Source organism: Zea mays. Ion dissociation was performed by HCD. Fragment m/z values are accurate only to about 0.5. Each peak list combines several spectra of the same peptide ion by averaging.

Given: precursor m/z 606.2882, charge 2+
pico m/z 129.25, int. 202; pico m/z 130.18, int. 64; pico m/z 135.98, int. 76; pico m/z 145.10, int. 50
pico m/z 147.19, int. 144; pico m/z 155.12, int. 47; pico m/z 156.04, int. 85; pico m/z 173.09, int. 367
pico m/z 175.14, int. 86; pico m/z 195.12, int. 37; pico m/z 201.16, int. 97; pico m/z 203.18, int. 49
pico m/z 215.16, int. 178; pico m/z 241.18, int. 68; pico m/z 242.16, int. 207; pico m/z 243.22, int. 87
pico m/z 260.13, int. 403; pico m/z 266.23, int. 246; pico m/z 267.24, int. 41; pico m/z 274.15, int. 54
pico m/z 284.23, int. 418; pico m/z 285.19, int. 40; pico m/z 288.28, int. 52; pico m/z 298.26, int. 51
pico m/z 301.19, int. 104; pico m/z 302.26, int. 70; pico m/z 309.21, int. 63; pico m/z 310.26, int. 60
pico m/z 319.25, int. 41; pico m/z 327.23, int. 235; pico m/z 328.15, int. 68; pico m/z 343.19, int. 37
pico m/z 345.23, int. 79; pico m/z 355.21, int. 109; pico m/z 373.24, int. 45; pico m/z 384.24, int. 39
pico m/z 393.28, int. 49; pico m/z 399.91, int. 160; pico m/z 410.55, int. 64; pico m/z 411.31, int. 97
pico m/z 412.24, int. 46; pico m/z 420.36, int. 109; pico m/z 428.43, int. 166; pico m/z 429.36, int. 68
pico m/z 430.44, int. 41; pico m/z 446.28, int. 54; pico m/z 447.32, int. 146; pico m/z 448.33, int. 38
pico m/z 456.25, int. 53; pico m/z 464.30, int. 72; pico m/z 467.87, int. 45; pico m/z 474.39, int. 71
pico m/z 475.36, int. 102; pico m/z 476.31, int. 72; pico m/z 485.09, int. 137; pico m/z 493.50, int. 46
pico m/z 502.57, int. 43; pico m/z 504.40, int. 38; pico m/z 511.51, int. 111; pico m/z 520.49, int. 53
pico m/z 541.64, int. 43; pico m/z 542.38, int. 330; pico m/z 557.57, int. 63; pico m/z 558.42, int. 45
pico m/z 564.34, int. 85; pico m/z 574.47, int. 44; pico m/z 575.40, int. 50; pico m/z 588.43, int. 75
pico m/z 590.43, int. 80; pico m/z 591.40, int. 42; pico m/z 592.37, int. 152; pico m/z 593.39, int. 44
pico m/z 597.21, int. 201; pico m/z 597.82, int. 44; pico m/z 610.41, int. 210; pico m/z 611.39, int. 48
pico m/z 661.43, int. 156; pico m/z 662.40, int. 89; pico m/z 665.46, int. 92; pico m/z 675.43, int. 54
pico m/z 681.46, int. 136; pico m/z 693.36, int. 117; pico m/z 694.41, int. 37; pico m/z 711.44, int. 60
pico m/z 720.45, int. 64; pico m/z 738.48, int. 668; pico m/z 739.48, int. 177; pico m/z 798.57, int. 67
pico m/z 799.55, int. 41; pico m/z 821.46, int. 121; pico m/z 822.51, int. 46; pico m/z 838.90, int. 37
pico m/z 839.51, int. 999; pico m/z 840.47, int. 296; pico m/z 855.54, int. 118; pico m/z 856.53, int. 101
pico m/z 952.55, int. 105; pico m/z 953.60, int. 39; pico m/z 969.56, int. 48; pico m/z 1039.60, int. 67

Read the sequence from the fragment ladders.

With a charge of 2+, the precursor at m/z 606.2882 amounts to 1210.562 Da as a neutral molecule.

y ladder, starting at 19.018 for water plus a proton, read from the C-terminus:
y1 147.19: +128.17 = K/Q
y2 284.23: +137.04 = H
y3 447.32: +163.09 = Y
y4 610.41: +163.09 = Y
y5 681.46: +71.05 = A
y6 738.48: +57.02 = G
y7 839.51: +101.03 = T
y8 952.55: +113.04 = L/I
y9 1039.60: +87.05 = S
Final y -> MH+: 171.97 = a gap that may be A + T, or D + G (this step gives no order)

b ladder, starting at 1.007 for a proton, read from the N-terminus:
b2 173.09: +172.08 = a gap that may be A + T, or D + G (this step gives no order)
b3 260.13: +87.04 = S
b4 373.24: +113.11 = L/I
b5 474.39: +101.15 = T

Result: (172.08 Da)SLTGAYYH(K/Q), incomplete where a mass is shown. L is written for L/I.

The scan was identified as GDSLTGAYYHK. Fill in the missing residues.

The gap of 172.08 is GD, calculated 172.048.
Peptide mass: 1210.562 Da (calculated).

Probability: 99%
Annotation: y7 at 839.51; y6 at 738.48; y2 at 284.23; b3 at 260.13; b2 at 173.09; y7 isotope at 840.47; y2-H2O at 266.23; y4 at 610.41; b3-H2O at 242.16; y1-H2O at 129.25; precursor-H2O++ at 597.21; y6 isotope at 739.48; y4-H2O at 592.37; y3 at 447.32; y1 at 147.19; y5 at 681.46; y7-H2O at 821.46; y9-H2O++ at 511.51; b4-H2O at 355.21; y7++ at 420.36; y8 at 952.55; a4 at 345.23; b5 at 474.39; y9 at 1039.60; y6-H2O at 720.45; a5 at 446.28; b5-H2O at 456.25; a2 at 145.10; y4 isotope at 611.39; b2-H2O at 155.12; b4 at 373.24; y8 isotope at 953.60; y3 isotope at 448.33